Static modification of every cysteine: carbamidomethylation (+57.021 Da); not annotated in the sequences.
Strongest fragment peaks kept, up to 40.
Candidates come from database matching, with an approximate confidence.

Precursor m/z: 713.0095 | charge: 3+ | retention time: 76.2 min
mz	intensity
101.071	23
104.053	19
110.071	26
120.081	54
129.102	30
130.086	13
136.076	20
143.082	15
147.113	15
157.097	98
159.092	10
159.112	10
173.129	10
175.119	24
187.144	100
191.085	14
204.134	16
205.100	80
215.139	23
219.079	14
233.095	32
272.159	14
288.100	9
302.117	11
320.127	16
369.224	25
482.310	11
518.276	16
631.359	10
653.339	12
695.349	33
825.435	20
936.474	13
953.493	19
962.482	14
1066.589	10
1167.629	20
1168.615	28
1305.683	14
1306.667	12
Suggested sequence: TMSMSVDAFTIQGHLWQGK
P(correct): 0.99
Monoisotopic mass: 2136.0132 Da | Precursor error: -3.1 ppm | Share of listed intensity explained: 63% | Bonds covered: 10 of 18 | Protein's organism: Homo sapiens | Precursor neutral mass: 2136.007 Da | Residues the ladder does not order: T1-M2, M4-F9, G13-H14, W16-Q17
Peak assignments: imm Q 101.071, imm M 104.053, imm H 110.071, imm F 120.081, y1-H2O+ 129.102, y1-NH3+ 130.086, y1+ 147.113, imm W 159.092, TI-CO internal 187.144, MS-CO internal 191.085, y2+ 204.134, a2+ 205.100, TI internal 215.139, MS internal 219.079, b2+ 233.095, b3-H2O+ 302.117, b3+ 320.127, y4+ 518.276, y5+ 631.359, y7+ 825.435, y8-NH3+ 936.474, y8+ 953.493, y9+ 1066.589, y10+ 1167.629

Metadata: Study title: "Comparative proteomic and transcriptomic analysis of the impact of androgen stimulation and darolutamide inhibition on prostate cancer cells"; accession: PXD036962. The origin of the sample is Homo sapiens. Sample details: strain: VCaP; material: prostate cancer cell line. Enzyme: trypsin. Recorded with HCD fragmentation (instrument: Q Exactive Plus).